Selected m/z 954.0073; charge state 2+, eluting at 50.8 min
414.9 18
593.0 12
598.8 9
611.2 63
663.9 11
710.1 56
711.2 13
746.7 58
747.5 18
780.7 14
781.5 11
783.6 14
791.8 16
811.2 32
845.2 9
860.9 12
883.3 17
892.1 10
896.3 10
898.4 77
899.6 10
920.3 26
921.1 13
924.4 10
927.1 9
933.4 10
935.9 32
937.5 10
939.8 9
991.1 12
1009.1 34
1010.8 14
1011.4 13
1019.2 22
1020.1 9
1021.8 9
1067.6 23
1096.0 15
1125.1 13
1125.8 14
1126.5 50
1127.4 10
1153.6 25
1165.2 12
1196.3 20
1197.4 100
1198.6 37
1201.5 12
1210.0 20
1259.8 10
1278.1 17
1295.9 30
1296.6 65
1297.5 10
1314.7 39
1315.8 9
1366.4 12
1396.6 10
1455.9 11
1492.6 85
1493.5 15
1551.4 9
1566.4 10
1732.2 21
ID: VSLDPVVADISSLC(cam)LYR (99%)
Mods: carbamidomethylation on C14 | Elemental formula: C84H139N21O27S | Theoretical neutral mass: 1905.9870 Da | Precursor error: +6.8 ppm | Cleavages seen: 7 of 16 | Protein: Type IV pilus assembly protein PilM (C8U37_102109, A0A2T5IQB4) | Taxon: Trichococcus patagoniensis
Peak annotations:
414.9  b4
593.0  y4-H2O or b6-H2O
611.2  y4 or b6
710.1  b7
711.2  b7 13C
746.7  y13^2
811.2  y6
860.9  y15^2
896.3  b9
898.4  y7
1009.1  b10
1011.4  y8
1126.5  y9
1127.4  y9 13C
1197.4  y10
1296.6  y11 or b13
1492.6  y13
1493.5  y13 13C

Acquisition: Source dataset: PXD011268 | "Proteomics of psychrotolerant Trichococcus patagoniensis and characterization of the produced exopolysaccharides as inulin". organism=Trichococcus patagoniensis. Recorded for this sample: strain: DSM 18806T; material: cells; treatment: growth at 0 °C; extract: French press lysate, in-gel tryptic digest; fraction: gel slice c. The proteins had been digested by trypsin. Run on LTQ Orbitrap, fragmented with CID. Fragment masses are of low resolution, good to about 0.5 m/z.